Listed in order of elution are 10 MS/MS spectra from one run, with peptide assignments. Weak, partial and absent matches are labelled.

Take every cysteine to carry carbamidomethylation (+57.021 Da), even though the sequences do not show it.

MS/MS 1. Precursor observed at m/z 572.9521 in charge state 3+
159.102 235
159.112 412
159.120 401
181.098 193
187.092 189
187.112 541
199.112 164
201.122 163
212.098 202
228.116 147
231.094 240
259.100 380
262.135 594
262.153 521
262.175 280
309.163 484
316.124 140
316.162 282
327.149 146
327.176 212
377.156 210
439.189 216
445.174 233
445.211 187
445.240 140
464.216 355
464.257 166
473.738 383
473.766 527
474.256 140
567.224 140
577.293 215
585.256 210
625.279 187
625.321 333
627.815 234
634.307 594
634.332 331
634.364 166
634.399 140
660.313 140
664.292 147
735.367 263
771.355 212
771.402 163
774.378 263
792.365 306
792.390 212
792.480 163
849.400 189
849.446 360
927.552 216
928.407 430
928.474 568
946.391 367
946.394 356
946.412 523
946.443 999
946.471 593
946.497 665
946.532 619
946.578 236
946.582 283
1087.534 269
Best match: SVEEPTQPGGTGLSDSR, 0.99
Modifications: none
Precursor error: +22.3 ppm
Matched intensity: 32%
Bond coverage: 11 of 16
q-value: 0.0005
Ions assigned:
159.102 235 ?
159.112 412 a2
159.120 401 ?
181.098 193 ?
187.092 189 ?
187.112 541 b2
199.112 164 ?
201.122 163 ?
212.098 202 ?
228.116 147 ?
231.094 240 ?
259.100 380 ?
262.135 594 ?
262.153 521 y2
262.175 280 ?
309.163 484 ?
316.124 140 ?
316.162 282 b3
327.149 146 ?
327.176 212 ?
377.156 210 ?
439.189 216 ?
445.174 233 ?
445.211 187 b4
445.240 140 ?
464.216 355 y4
464.257 166 ?
473.738 383 y10(2+)
473.766 527 ?
474.256 140 ?
567.224 140 ?
577.293 215 y5
585.256 210 ?
625.279 187 b6-18
625.321 333 ?
627.815 234 y13-18(2+)
634.307 594 y6
634.332 331 ?
634.364 166 ?
634.399 140 ?
660.313 140 ?
664.292 147 ?
735.367 263 y7
771.355 212 b7
771.402 163 ?
774.378 263 y8-18
792.365 306 ?
792.390 212 y8
792.480 163 ?
849.400 189 y9
849.446 360 ?
927.552 216 ?
928.407 430 ?
928.474 568 y10-18
946.391 367 ?
946.394 356 ?
946.412 523 ?
946.443 999 ?
946.471 593 y10
946.497 665 ?
946.532 619 ?
946.578 236 ?
946.582 283 ?
1087.534 269 ?

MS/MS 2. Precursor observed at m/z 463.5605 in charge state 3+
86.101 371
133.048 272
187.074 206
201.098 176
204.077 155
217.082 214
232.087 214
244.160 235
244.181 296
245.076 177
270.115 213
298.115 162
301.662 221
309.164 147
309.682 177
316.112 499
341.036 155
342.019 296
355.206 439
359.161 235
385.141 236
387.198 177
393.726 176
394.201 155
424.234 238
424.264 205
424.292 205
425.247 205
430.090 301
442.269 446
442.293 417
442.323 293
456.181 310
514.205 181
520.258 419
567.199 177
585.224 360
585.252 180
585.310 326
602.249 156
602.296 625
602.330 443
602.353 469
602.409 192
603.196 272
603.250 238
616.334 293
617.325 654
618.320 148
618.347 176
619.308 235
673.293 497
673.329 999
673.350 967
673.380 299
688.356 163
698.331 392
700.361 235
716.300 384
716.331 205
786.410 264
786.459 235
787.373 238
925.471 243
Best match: ADEASELACPTPK, 0.99
Modifications: only the fixed ones
Precursor error: +22.1 ppm
Matched intensity: 30%
Bond coverage: 7 of 12
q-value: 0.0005
Ions assigned:
86.101 371 ?
133.048 272 ?
187.074 206 b2
201.098 176 ?
204.077 155 ?
217.082 214 ?
232.087 214 ?
244.160 235 y2
244.181 296 ?
245.076 177 ?
270.115 213 ?
298.115 162 b3-18
301.662 221 y5(2+)
309.164 147 ?
309.682 177 ?
316.112 499 b3
341.036 155 ?
342.019 296 ?
355.206 439 ?
359.161 235 ?
385.141 236 ?
387.198 177 ?
393.726 176 y7(2+)
394.201 155 ?
424.234 238 ?
424.264 205 y4-18
424.292 205 ?
425.247 205 y4-17
430.090 301 ?
442.269 446 y4
442.293 417 ?
442.323 293 ?
456.181 310 b5-18
514.205 181 ?
520.258 419 ?
567.199 177 ?
585.224 360 b6-18
585.252 180 y5-17
585.310 326 ?
602.249 156 ?
602.296 625 y5
602.330 443 ?
602.353 469 ?
602.409 192 ?
603.196 272 ?
603.250 238 ?
616.334 293 ?
617.325 654 ?
618.320 148 ?
618.347 176 ?
619.308 235 ?
673.293 497 ?
673.329 999 y6
673.350 967 ?
673.380 299 ?
688.356 163 ?
698.331 392 ?
700.361 235 ?
716.300 384 b7
716.331 205 ?
786.410 264 y7
786.459 235 ?
787.373 238 b8
925.471 243 ?

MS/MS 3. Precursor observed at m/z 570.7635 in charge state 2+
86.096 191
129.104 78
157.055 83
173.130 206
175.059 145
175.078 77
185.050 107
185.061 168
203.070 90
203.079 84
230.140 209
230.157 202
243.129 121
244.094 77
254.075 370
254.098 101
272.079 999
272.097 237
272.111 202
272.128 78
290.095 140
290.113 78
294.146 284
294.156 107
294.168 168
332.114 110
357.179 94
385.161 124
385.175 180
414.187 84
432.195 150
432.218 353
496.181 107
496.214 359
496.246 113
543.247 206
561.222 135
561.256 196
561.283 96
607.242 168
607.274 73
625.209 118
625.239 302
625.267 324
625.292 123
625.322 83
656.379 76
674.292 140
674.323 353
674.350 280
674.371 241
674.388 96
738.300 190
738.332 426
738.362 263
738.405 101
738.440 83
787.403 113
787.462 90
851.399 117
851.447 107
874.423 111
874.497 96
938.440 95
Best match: DSSLLESDM[Oxidation]K, 0.99
Modifications: oxidation on M9
Precursor error: +9.5 ppm
Matched intensity: 37%
Bond coverage: 6 of 9
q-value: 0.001
Ions assigned:
86.096 191 Imm-L/I
129.104 78 y1-18
157.055 83 ?
173.130 206 ?
175.059 145 ?
175.078 77 ?
185.050 107 ?
185.061 168 b2-18
203.070 90 b2
203.079 84 ?
230.140 209 ?
230.157 202 ?
243.129 121 ?
244.094 77 ?
254.075 370 ?
254.098 101 ?
272.079 999 b3-18
272.097 237 ?
272.111 202 ?
272.128 78 ?
290.095 140 b3
290.113 78 ?
294.146 284 y2
294.156 107 ?
294.168 168 ?
332.114 110 ?
357.179 94 ?
385.161 124 ?
385.175 180 b4-18
414.187 84 ?
432.195 150 ?
432.218 353 ?
496.181 107 ?
496.214 359 y4
496.246 113 ?
543.247 206 ?
561.222 135 ?
561.256 196 ?
561.283 96 ?
607.242 168 y5-18
607.274 73 ?
625.209 118 ?
625.239 302 y5
625.267 324 ?
625.292 123 ?
625.322 83 ?
656.379 76 ?
674.292 140 ?
674.323 353 y6-64
674.350 280 ?
674.371 241 ?
674.388 96 ?
738.300 190 ?
738.332 426 y6
738.362 263 ?
738.405 101 ?
738.440 83 ?
787.403 113 y7-64
787.462 90 ?
851.399 117 y7
851.447 107 ?
874.423 111 ?
874.497 96 ?
938.440 95 y8

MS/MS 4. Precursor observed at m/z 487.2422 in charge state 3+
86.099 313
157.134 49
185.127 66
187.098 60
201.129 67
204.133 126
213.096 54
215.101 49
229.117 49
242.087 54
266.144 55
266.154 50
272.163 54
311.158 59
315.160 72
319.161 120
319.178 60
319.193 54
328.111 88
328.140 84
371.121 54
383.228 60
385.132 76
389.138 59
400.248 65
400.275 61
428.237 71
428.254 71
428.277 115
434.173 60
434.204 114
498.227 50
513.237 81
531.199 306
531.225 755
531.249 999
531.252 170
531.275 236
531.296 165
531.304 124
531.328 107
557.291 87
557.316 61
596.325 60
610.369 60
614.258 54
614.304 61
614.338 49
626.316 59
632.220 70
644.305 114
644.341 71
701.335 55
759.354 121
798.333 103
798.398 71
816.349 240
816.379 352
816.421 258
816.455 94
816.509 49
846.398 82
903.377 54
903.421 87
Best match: LASGVEGSDIPDDGK, 0.99
Modifications: none
Precursor error: +14.3 ppm
Matched intensity: 43%
Bond coverage: 11 of 14
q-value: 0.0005
Ions assigned:
86.099 313 Imm-L/I
157.134 49 a2
185.127 66 b2
187.098 60 ?
201.129 67 ?
204.133 126 y2
213.096 54 ?
215.101 49 ?
229.117 49 int(VE)
242.087 54 ?
266.144 55 ?
266.154 50 ?
272.163 54 b3
311.158 59 ?
315.160 72 ?
319.161 120 y3
319.178 60 ?
319.193 54 ?
328.111 88 int(PDD)
328.140 84 ?
371.121 54 ?
383.228 60 ?
385.132 76 int(PDDG)
389.138 59 ?
400.248 65 ?
400.275 61 ?
428.237 71 ?
428.254 71 b5
428.277 115 ?
434.173 60 y4
434.204 114 ?
498.227 50 ?
513.237 81 y5-18
531.199 306 ?
531.225 755 ?
531.249 999 y5
531.252 170 ?
531.275 236 ?
531.296 165 ?
531.304 124 ?
531.328 107 ?
557.291 87 b6
557.316 61 ?
596.325 60 b7-18
610.369 60 ?
614.258 54 ?
614.304 61 b7
614.338 49 ?
626.316 59 y6-18
632.220 70 ?
644.305 114 ?
644.341 71 y6
701.335 55 b8
759.354 121 y7
798.333 103 b9-18
798.398 71 ?
816.349 240 ?
816.379 352 b9
816.421 258 ?
816.455 94 ?
816.509 49 ?
846.398 82 y8
903.377 54 ?
903.421 87 y9

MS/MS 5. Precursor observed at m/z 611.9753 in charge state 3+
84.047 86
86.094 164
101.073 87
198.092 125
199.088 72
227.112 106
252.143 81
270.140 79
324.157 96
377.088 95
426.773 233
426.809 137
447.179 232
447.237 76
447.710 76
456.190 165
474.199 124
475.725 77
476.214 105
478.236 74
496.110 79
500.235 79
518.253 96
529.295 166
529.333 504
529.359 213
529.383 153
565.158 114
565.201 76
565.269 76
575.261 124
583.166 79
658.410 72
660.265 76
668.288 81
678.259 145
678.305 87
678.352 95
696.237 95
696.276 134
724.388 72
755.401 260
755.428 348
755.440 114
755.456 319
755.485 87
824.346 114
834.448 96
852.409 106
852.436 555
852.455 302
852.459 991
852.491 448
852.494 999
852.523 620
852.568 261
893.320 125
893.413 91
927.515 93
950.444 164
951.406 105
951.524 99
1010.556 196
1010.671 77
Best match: TSM[Oxidation]CSIQSAPPEPATLK, 0.90
Modifications: oxidation on M3
Precursor error: +21.4 ppm
Matched intensity: 24%
Bond coverage: 6 of 16
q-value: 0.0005
Ions assigned:
84.047 86 Imm-E-18
86.094 164 Imm-L/I
101.073 87 Imm-Q
198.092 125 ?
199.088 72 ?
227.112 106 ?
252.143 81 ?
270.140 79 ?
324.157 96 int(PPE)
377.088 95 ?
426.773 233 ?
426.809 137 ?
447.179 232 ?
447.237 76 ?
447.710 76 ?
456.190 165 ?
474.199 124 ?
475.725 77 ?
476.214 105 ?
478.236 74 ?
496.110 79 ?
500.235 79 ?
518.253 96 ?
529.295 166 ?
529.333 504 y5
529.359 213 ?
529.383 153 ?
565.158 114 b5-18
565.201 76 ?
565.269 76 ?
575.261 124 ?
583.166 79 b5
658.410 72 ?
660.265 76 ?
668.288 81 ?
678.259 145 b6-18
678.305 87 ?
678.352 95 ?
696.237 95 ?
696.276 134 b6
724.388 72 ?
755.401 260 ?
755.428 348 y7
755.440 114 ?
755.456 319 ?
755.485 87 ?
824.346 114 b7
834.448 96 y8-18
852.409 106 ?
852.436 555 ?
852.455 302 ?
852.459 991 ?
852.491 448 y8
852.494 999 ?
852.523 620 ?
852.568 261 ?
893.320 125 b8-18
893.413 91 ?
927.515 93 ?
950.444 164 ?
951.406 105 ?
951.524 99 ?
1010.556 196 y10
1010.671 77 ?

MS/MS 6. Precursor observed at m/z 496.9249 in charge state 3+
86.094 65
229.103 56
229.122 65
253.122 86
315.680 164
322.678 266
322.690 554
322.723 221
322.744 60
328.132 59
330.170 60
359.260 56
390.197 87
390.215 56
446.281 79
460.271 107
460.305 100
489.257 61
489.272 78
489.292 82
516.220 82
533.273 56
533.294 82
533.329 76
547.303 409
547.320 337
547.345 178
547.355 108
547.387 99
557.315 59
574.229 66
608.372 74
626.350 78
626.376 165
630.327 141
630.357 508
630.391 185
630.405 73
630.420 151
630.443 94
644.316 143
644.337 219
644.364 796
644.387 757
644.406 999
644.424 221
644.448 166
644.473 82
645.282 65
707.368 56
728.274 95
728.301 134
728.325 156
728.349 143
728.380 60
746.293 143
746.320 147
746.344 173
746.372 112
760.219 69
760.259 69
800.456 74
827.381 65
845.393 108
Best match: LDTETEGVPSTAIR, 0.99
Modifications: none
Precursor error: +4.1 ppm
Matched intensity: 25%
Bond coverage: 7 of 13
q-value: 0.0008
Ions assigned:
86.094 65 Imm-L/I
229.103 56 ?
229.122 65 b2
253.122 86 ?
315.680 164 ?
322.678 266 ?
322.690 554 y6(2+)
322.723 221 ?
322.744 60 ?
328.132 59 ?
330.170 60 b3
359.260 56 ?
390.197 87 ?
390.215 56 ?
446.281 79 ?
460.271 107 y4
460.305 100 ?
489.257 61 ?
489.272 78 ?
489.292 82 ?
516.220 82 ?
533.273 56 ?
533.294 82 ?
533.329 76 ?
547.303 409 ?
547.320 337 y5
547.345 178 ?
547.355 108 ?
547.387 99 ?
557.315 59 ?
574.229 66 ?
608.372 74 ?
626.350 78 y6-18
626.376 165 ?
630.327 141 ?
630.357 508 ?
630.391 185 ?
630.405 73 ?
630.420 151 ?
630.443 94 ?
644.316 143 ?
644.337 219 ?
644.364 796 y6
644.387 757 ?
644.406 999 ?
644.424 221 ?
644.448 166 ?
644.473 82 ?
645.282 65 ?
707.368 56 ?
728.274 95 ?
728.301 134 b7-18
728.325 156 ?
728.349 143 ?
728.380 60 ?
746.293 143 ?
746.320 147 b7
746.344 173 ?
746.372 112 ?
760.219 69 ?
760.259 69 ?
800.456 74 y8
827.381 65 b8-18
845.393 108 b8

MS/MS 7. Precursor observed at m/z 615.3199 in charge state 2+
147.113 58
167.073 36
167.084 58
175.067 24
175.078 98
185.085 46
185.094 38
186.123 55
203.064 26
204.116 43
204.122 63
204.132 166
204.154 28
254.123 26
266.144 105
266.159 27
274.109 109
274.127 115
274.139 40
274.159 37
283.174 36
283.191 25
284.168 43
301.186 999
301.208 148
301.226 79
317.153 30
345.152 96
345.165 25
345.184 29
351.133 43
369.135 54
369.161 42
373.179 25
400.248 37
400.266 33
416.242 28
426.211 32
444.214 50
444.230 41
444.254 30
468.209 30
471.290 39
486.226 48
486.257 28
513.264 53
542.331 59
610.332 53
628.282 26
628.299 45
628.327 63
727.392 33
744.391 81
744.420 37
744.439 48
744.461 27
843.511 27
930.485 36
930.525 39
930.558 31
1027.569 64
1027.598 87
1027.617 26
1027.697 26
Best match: TQALTEADVPGK, 0.65; KSSEAGGSGPAPGK, 0.10
Different peptides fit this precursor.
Ions assigned (top candidate):
147.113 58 y1
167.073 36 ?
167.084 58 ?
175.067 24 ?
175.078 98 ?
185.085 46 ?
185.094 38 ?
186.123 55 y2-18
203.064 26 ?
204.116 43 ?
204.122 63 ?
204.132 166 y2
204.154 28 ?
254.123 26 ?
266.144 105 ?
266.159 27 ?
274.109 109 ?
274.127 115 ?
274.139 40 ?
274.159 37 ?
283.174 36 y3-18
283.191 25 ?
284.168 43 y3-17
301.186 999 y3
301.208 148 ?
301.226 79 ?
317.153 30 ?
345.152 96 ?
345.165 25 ?
345.184 29 ?
351.133 43 ?
369.135 54 ?
369.161 42 ?
373.179 25 ?
400.248 37 y4
400.266 33 ?
416.242 28 ?
426.211 32 ?
444.214 50 ?
444.230 41 ?
444.254 30 ?
468.209 30 ?
471.290 39 ?
486.226 48 ?
486.257 28 ?
513.264 53 ?
542.331 59 ?
610.332 53 ?
628.282 26 ?
628.299 45 ?
628.327 63 ?
727.392 33 ?
744.391 81 ?
744.420 37 ?
744.439 48 ?
744.461 27 ?
843.511 27 ?
930.485 36 ?
930.525 39 ?
930.558 31 ?
1027.569 64 ?
1027.598 87 ?
1027.617 26 ?
1027.697 26 ?

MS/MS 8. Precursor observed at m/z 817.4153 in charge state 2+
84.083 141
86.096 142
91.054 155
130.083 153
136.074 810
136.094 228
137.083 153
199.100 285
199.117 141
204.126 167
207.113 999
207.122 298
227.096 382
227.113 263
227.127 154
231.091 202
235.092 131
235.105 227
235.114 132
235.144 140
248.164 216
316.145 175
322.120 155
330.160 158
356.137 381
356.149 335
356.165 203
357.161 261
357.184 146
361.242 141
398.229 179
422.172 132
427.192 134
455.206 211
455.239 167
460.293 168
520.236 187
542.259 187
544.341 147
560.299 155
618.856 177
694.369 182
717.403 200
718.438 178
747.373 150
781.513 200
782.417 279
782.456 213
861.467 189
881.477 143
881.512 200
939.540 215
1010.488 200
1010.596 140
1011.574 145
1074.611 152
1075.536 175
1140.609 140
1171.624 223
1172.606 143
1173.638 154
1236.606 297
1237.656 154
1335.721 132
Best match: AKETEKDDTGTPITK, 0.80; SFYPEEVSSM[Oxidation]VLTK as its M+1 isotope, 0.05
Different peptides fit this precursor.
Ions assigned (top candidate):
84.083 141 Imm-K-17
86.096 142 Imm-L/I
91.054 155 ?
130.083 153 y1-17
136.074 810 ?
136.094 228 ?
137.083 153 ?
199.100 285 ?
199.117 141 ?
204.126 167 ?
207.113 999 ?
207.122 298 ?
227.096 382 ?
227.113 263 ?
227.127 154 ?
231.091 202 ?
235.092 131 ?
235.105 227 ?
235.114 132 ?
235.144 140 ?
248.164 216 y2
316.145 175 ?
322.120 155 ?
330.160 158 ?
356.137 381 ?
356.149 335 ?
356.165 203 ?
357.161 261 ?
357.184 146 ?
361.242 141 y3
398.229 179 ?
422.172 132 ?
427.192 134 ?
455.206 211 ?
455.239 167 ?
460.293 168 ?
520.236 187 ?
542.259 187 b5-17
544.341 147 ?
560.299 155 ?
618.856 177 ?
694.369 182 ?
717.403 200 y7
718.438 178 ?
747.373 150 ?
781.513 200 ?
782.417 279 ?
782.456 213 ?
861.467 189 ?
881.477 143 ?
881.512 200 ?
939.540 215 ?
1010.488 200 ?
1010.596 140 ?
1011.574 145 ?
1074.611 152 ?
1075.536 175 y10
1140.609 140 ?
1171.624 223 ?
1172.606 143 ?
1173.638 154 ?
1236.606 297 ?
1237.656 154 ?
1335.721 132 ?

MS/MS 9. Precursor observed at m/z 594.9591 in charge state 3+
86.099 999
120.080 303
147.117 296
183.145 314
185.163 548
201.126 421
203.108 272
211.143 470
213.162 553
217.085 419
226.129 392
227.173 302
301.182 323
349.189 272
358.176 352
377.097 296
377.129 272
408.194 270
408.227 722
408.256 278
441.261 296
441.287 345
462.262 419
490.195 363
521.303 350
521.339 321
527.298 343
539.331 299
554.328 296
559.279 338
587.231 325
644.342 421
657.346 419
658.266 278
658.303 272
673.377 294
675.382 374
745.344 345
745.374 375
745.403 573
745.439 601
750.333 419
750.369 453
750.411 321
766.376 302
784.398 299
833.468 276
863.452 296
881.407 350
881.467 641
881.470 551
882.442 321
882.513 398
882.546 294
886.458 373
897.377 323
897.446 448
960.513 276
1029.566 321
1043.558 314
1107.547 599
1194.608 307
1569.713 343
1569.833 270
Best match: VLSECSPLM[Oxidation]NDIFNK, 0.99
Modifications: oxidation on M9
Precursor error: +12.7 ppm
Matched intensity: 28%
Bond coverage: 8 of 14
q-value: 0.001
Ions assigned:
86.099 999 Imm-L/I
120.080 303 Imm-F
147.117 296 y1
183.145 314 ?
185.163 548 a2
201.126 421 ?
203.108 272 ?
211.143 470 ?
213.162 553 b2
217.085 419 ?
226.129 392 ?
227.173 302 ?
301.182 323 ?
349.189 272 ?
358.176 352 ?
377.097 296 ?
377.129 272 ?
408.194 270 ?
408.227 722 y3
408.256 278 ?
441.261 296 ?
441.287 345 ?
462.262 419 ?
490.195 363 int(LSEC)
521.303 350 y4
521.339 321 ?
527.298 343 ?
539.331 299 ?
554.328 296 ?
559.279 338 ?
587.231 325 ?
644.342 421 ?
657.346 419 ?
658.266 278 ?
658.303 272 b6-18
673.377 294 ?
675.382 374 ?
745.344 345 ?
745.374 375 ?
745.403 573 ?
745.439 601 ?
750.333 419 ?
750.369 453 y6
750.411 321 ?
766.376 302 ?
784.398 299 ?
833.468 276 ?
863.452 296 ?
881.407 350 ?
881.467 641 ?
881.470 551 ?
882.442 321 ?
882.513 398 ?
882.546 294 ?
886.458 373 b8
897.377 323 ?
897.446 448 y7
960.513 276 ?
1029.566 321 ?
1043.558 314 y9-64
1107.547 599 y9
1194.608 307 y10
1569.713 343 ?
1569.833 270 ?

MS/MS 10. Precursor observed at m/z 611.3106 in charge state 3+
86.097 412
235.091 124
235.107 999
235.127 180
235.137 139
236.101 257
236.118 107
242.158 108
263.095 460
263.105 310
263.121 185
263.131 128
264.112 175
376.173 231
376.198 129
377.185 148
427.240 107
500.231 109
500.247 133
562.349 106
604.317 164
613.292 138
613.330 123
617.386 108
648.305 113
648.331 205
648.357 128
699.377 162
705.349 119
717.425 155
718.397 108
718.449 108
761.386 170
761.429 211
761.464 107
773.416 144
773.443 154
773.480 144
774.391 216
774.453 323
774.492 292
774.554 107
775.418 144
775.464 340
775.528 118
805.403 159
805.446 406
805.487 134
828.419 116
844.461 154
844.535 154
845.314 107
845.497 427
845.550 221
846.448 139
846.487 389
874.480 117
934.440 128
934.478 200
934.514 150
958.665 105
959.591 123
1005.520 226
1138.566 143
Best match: TM[Oxidation]QGEGPQLLLSEAVSR, 0.90
Modifications: oxidation on M2
Precursor error: -2.5 ppm
Matched intensity: 9%
Bond coverage: 4 of 16
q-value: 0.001
Ions assigned:
86.097 412 Imm-L/I
235.091 124 ?
235.107 999 ?
235.127 180 ?
235.137 139 ?
236.101 257 ?
236.118 107 ?
242.158 108 ?
263.095 460 ?
263.105 310 ?
263.121 185 ?
263.131 128 ?
264.112 175 ?
376.173 231 ?
376.198 129 ?
377.185 148 ?
427.240 107 ?
500.231 109 ?
500.247 133 ?
562.349 106 ?
604.317 164 ?
613.292 138 ?
613.330 123 ?
617.386 108 ?
648.305 113 ?
648.331 205 y6
648.357 128 ?
699.377 162 ?
705.349 119 ?
717.425 155 ?
718.397 108 ?
718.449 108 ?
761.386 170 ?
761.429 211 y7
761.464 107 ?
773.416 144 ?
773.443 154 ?
773.480 144 ?
774.391 216 ?
774.453 323 ?
774.492 292 ?
774.554 107 ?
775.418 144 ?
775.464 340 ?
775.528 118 ?
805.403 159 ?
805.446 406 ?
805.487 134 ?
828.419 116 ?
844.461 154 ?
844.535 154 ?
845.314 107 b8
845.497 427 ?
845.550 221 ?
846.448 139 ?
846.487 389 ?
874.480 117 y8
934.440 128 ?
934.478 200 ?
934.514 150 ?
958.665 105 ?
959.591 123 ?
1005.520 226 ?
1138.566 143 ?

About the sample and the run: Sample details: run type: fraction series; organism: Homo sapiens; strain: HEK293T; material: cells; extract: TrypN digest, SCX salt gradient fractionation; fraction: SCX fraction 17. Digestion of the proteins employed trypsin. The mass spectrometer was Orbitrap Fusion Lumos.